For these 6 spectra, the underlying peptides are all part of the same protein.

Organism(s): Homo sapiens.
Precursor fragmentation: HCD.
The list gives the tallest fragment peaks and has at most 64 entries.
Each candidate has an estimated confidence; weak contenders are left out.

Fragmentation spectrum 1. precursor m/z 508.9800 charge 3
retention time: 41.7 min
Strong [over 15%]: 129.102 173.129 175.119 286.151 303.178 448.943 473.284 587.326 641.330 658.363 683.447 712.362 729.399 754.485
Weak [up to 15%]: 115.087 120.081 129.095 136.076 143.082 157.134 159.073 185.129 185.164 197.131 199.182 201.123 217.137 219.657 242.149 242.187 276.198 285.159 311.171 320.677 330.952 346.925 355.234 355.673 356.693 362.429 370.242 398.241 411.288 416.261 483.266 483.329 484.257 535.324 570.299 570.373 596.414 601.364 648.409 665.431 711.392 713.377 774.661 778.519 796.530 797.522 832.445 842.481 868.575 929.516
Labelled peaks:
ion	m/z
y1 +R	175.119
y2 +Q	303.178
y3 +I	416.261
y4 +G	473.284
y5 +N	587.326
y6 +A	658.363
y7 +A	729.399
y8 +L	842.481
y9 +S	929.516
b2 +LK	242.187
b3 +Q	370.242
b4 +L	483.329
b5 +L	596.414
b6 +S	683.447
b7 +L	796.530
y2-NH3	286.151
y5-NH3	570.299
y6-NH3	641.330
y7-NH3^2+	356.693
b6-H2O	665.431
b7-H2O	778.519
internal-AA-CO	115.087
internal-AA	143.082
internal-LA-CO	157.134
internal-LS-CO	173.129
internal-LA	185.129
internal-LS	201.123
internal-QL	242.149
internal-QLL	355.234
Sequence: LKQLLSLAANGIQR
ID confidence: 99%

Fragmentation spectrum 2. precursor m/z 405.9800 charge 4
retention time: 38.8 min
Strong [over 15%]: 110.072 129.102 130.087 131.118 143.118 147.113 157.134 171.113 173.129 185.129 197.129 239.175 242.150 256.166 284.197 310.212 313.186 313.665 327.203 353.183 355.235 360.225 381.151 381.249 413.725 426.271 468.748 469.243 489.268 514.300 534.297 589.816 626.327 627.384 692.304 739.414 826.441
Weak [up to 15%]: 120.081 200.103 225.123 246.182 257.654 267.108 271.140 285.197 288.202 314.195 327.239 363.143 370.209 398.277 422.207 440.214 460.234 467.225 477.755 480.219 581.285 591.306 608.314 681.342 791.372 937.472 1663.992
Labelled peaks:
ion	m/z
y1 +K	147.113
y2 +V	246.182
y3 +N	360.225
y4 +E	489.268
y5 +H	626.327
y5^2+	313.665
y6 +I	739.414
y6^2+	370.209
y7 +S	826.441
y7^2+	413.725
y8^2+ +Q	477.755
y9^2+ +L	534.297
b2 +VA	171.113
b3 +L	284.197
b4 +A	355.235
b5 +A	426.271
y1-H2O	129.102
y1-NH3	130.087
y5-H2O	608.314
y8-NH3	937.472
y8-H2O^2+	468.748
y8-NH3^2+	469.243
y10-NH3^2+	589.816
a2	143.118
a4	327.239
a5	398.277
internal-AL-CO	157.134
internal-AL	185.129
internal-AQ	200.103
internal-QL	242.150
internal-ALA	256.166
internal-HE	267.108
internal-AAQ	271.140
internal-AQL	313.186
internal-ALAA	327.203
internal-HEN-H2O	363.143
internal-HEN	381.151
internal-SIHE	467.225
internal-HENV	480.219
Imm-H	110.072
Sequence: VALAAQLQSIHENVK
ID confidence: 90%

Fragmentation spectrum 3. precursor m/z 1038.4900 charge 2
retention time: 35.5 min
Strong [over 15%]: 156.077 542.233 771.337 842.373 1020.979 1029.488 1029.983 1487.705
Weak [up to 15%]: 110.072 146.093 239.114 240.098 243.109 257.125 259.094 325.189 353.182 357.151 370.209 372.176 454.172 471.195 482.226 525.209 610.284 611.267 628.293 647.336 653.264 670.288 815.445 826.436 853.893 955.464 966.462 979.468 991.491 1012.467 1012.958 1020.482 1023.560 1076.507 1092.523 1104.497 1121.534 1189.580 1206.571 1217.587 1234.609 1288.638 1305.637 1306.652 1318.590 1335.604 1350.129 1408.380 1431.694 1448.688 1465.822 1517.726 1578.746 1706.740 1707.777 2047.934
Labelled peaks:
ion	m/z
y1 +H	156.077
y2 +S	243.109
y3 +N	357.151
y4 +N	471.195
y5 +A	542.233
y6 +Q	670.288
y7 +T	771.337
y8 +A	842.373
y9 +L	955.464
y10 +H	1092.523
y11 +N	1206.571
y12 +E	1335.604
y13 +L	1448.688
y15^2+ +EE	853.893
b2 +QQ	257.125
b3 +I	370.209
b5 +EE	628.293
b9	1121.534
b10 +L	1234.609
b11 +A	1305.637
y4-NH3	454.172
y5-NH3	525.209
y6-NH3	653.264
y12-NH3	1318.590
b2-H2O	239.114
b2-NH3	240.098
b3-NH3	353.182
b4-NH3	482.226
b5-H2O	610.284
b5-NH3	611.267
b8-H2O	966.462
b9-NH3	1104.497
b10-NH3	1217.587
b13-NH3	1517.726
precursor-H2O^2+	1029.488
precursor-NH3^2+	1029.983
internal-EE	259.094
internal-IEE	372.176
Imm-H	110.072
b11 iso1	1306.652
Sequence: QQIEELENHLATQANNSH
ID confidence: 99%

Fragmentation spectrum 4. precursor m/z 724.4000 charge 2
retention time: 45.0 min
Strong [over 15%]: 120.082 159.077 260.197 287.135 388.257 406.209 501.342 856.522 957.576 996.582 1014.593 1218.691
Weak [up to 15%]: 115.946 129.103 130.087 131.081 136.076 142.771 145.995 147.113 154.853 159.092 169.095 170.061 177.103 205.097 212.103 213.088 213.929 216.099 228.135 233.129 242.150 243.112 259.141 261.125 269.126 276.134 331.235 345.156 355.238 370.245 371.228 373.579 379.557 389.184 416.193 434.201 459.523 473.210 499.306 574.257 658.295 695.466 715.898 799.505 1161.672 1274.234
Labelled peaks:
ion	m/z
y1 +K	147.113
y2 +L	260.197
y3 +Q	388.257
y4 +L	501.342
y7 +GQL	799.505
y8 +G	856.522
y9 +T	957.576
y10 +G	1014.593
y11 +F	1161.672
y12 +G	1218.691
b2 +AS	159.077
b4 +AG	287.135
b5 +F	434.201
y1-H2O	129.103
y1-NH3	130.087
y3-H2O	370.245
y3-NH3	371.228
y10-H2O	996.582
b3-H2O	212.103
b4-H2O	269.126
b5-H2O	416.193
b6-H2O	473.210
b7-H2O	574.257
a2	131.081
a4	259.141
a5	406.209
internal-GF-CO	177.103
internal-GF	205.097
internal-SAG	216.099
internal-QL	242.150
internal-GGQ	243.112
internal-AGF	276.134
internal-QLL	355.238
Imm-F	120.082
Sequence: ASAGFGTGGQLLQLK
ID confidence: 99%

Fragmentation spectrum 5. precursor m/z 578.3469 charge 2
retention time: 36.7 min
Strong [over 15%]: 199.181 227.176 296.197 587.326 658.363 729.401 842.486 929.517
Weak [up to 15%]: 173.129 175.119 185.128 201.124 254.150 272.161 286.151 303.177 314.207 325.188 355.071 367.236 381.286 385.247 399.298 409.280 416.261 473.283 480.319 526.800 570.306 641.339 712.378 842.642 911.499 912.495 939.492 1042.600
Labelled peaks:
ion	m/z
y1 +R	175.119
y2 +Q	303.177
y3 +I	416.261
y4 +G	473.283
y5 +N	587.326
y6 +A	658.363
y7 +A	729.401
y8 +L	842.486
y9 +S	929.517
y10 +L	1042.600
b2 +LL	227.176
b3 +S	314.207
y2-NH3	286.151
y6-NH3	641.339
y7-NH3	712.378
y9-H2O	911.499
y9-NH3	912.495
b3-H2O	296.197
b4-H2O	409.280
b5-H2O	480.319
a2	199.181
internal-LS-CO	173.129
internal-LA	185.128
internal-LS	201.124
internal-SLA-H2O	254.150
internal-SLA	272.161
internal-LSLA	385.247
Sequence: LLSLAANGIQR
ID confidence: 99%

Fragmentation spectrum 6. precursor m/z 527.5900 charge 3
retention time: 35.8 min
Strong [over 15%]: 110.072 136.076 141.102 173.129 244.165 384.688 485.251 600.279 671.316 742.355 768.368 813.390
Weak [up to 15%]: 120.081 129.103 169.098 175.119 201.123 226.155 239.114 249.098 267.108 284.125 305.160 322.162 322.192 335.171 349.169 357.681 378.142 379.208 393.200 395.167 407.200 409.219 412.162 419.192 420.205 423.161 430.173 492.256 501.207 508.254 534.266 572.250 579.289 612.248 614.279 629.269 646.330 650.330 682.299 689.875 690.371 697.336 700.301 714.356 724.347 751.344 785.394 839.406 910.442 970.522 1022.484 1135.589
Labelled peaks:
ion	m/z
y1 +R	175.119
y2 +F	322.192
y3 +Y	485.251
y4 +D	600.279
y6 +PA	768.368
y6^2+	384.688
y7 +A	839.406
y7^2+	420.205
b3 +LQH	379.208
b4 +E	508.254
b5 +Y	671.316
b6 +A	742.355
b7 +A	813.390
b7^2+	407.200
b8 +P	910.442
y2-NH3	305.160
y6-NH3	751.344
b6-H2O	724.347
a6	714.356
a7	785.394
internal-AP-CO	141.102
internal-AP	169.098
internal-HE-CO	239.114
internal-HE-H2O	249.098
internal-HE	267.108
internal-PAD	284.125
internal-QHE	395.167
internal-HEY-H2O	412.162
internal-HEY	430.173
internal-HEYA	501.207
Imm-H	110.072
Imm-F	120.081
Imm-Y	136.076
Sequence: LQHEYAAPADYFR
ID confidence: 99%

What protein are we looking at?
Nucleoporin p58/p45 (NUP58, Q9BVL2).

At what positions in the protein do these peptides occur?
LKQLLSLAANGIQR (290-303), LLSLAANGIQR (293-303), LQHEYAAPADYFR (335-347), QQIEELENHLATQANNSH (362-379), VALAAQLQSIHENVK (397-411), ASAGFGTGGQLLQLK (574-588).

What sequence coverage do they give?
The sequence coverage is 75 of 599 residues, equal to 13%.